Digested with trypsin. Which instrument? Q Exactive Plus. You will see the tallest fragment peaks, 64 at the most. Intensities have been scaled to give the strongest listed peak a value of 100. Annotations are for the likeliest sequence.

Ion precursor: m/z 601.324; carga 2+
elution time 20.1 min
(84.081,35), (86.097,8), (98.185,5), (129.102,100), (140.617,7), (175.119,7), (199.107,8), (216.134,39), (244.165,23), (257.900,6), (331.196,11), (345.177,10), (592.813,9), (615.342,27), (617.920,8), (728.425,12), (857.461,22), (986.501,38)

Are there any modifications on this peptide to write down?
No, there is none to report.

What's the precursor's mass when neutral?
Evaluating 2 × (m/z − 1.00728) gives 1200.633 Da.

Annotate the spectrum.
84.081 → K-NH3 immonium
86.097 → L/I immonium
129.102 → y1-H2O
199.107 → b2-NH3
216.134 → b2
244.165 → y2
331.196 → y3
345.177 → b3
592.813 → precursor-NH3++
615.342 → y6
728.425 → y7
857.461 → y8
986.501 → y9

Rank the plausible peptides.
SKEELGVQSPK
Confidence: 0.99